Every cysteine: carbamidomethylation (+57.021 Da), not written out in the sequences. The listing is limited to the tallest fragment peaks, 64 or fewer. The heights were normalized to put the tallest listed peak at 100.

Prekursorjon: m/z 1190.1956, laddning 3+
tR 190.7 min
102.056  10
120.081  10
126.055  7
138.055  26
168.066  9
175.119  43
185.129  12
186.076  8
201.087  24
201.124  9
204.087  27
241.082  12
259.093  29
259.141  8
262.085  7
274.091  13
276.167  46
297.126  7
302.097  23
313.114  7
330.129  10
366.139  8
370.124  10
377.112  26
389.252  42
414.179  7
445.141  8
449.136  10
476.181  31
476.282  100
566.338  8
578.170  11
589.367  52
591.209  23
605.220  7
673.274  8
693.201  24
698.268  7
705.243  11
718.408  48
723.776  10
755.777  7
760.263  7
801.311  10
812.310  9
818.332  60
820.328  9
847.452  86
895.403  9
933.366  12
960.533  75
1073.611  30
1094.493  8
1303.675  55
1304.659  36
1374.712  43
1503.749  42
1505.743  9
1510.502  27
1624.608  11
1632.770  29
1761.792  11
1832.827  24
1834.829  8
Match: NM(ox)DVDNIDEM(ox)ADDILAEEEADDLLEELSLTR [0.99]
Modifications: oxidation on M2 and oxidation on M10
Monoisotopic mass: 3567.5604 Da
Matched intensity: 70%
Backbone bonds with an ion: 19 of 30
From protein: Protein kinase domain-containing protein (D9Q98_004903, A0A9D4TNB6)
Stretches of unproven order: N1-M2, E9-E18
Assignments:
y1	175.119
y2	276.167
y3	389.252
y4	476.282
y5	589.367
y6	718.408
y7	847.452
y8	960.533
y9	1073.611
y11	1303.675
y12	1374.712
y13	1503.749
b2	262.085
b3	377.112
b4	476.181
b5	591.209
b6	705.243
b7	818.332
b8	933.366
y2-NH3	259.141
b3-CH4SO	313.114
b7-NH3	801.311
internal LA	185.129
internal AE	201.087
internal LS	201.124
internal EE-H2O	241.082
internal EE	259.093
internal ADD	302.097
internal DVD	330.129
internal M(ox)ADD	449.136
imm(E)	102.056

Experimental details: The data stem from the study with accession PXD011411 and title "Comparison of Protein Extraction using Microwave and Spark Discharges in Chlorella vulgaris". Species sampled: Chlorella vulgaris. Sample details: material: whole cells; treatment: spark discharge; extract: pellet; time: directly processed. Digest: trypsin. Instrument used: Q Exactive. Fragmentation used: HCD.